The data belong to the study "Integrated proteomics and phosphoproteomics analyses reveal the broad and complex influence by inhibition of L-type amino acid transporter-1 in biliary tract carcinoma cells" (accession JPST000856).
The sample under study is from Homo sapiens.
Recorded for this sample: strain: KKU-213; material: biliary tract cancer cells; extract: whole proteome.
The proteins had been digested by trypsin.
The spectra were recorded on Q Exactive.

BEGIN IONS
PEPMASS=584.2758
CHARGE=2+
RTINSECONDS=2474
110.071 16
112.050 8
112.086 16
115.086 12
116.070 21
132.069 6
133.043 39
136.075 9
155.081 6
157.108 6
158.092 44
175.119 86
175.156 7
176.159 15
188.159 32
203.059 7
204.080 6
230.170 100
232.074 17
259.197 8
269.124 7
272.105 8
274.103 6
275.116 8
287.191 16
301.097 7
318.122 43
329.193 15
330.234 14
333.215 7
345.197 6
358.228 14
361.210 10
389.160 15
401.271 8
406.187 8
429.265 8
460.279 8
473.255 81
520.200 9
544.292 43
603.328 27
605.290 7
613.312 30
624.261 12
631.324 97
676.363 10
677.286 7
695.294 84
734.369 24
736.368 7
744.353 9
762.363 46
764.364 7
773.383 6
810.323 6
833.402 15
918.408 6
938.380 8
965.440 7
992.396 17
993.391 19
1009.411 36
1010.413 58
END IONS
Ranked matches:
  (+229.16)-GADASMAC(+57.02)R (99%)
Mods: a TMT 6/10/11-plex tag on the N-terminus and carbamidomethylation on C8 | Molecular formula: C42[13C]4H79N14[15N]O16S2 | Precursor error: -0.4 ppm | Protein: Integrator complex subunit 1 (INTS1, Q8N201) | Residues: 1859-1867 | Protein's organism: Homo sapiens | Order not shown by the fragments: none
Annotated peaks:
y1 175.119
y3 406.187
y5 624.261
y6 695.294
y7 810.323
b1 287.191
b2 358.228
b3 473.255
b4 544.292
b5 631.324
b6 762.363
b7 833.402
y1-H2O 157.108
y1-NH3 158.092
y2-NH3 318.122
y3-NH3 389.160
y4-NH3 520.200
y6-H2O 677.286
b5-H2O 613.312
b6-H2O 744.353
a1 259.197
a2 330.234
a5 603.328
a6 734.369
int. AC(+57.02)-CO 204.080
int. AC(+57.02) 232.074
int. DAS 274.103
R-NH3 immonium 112.086
C(cam) immonium 133.043
whole tag 230.170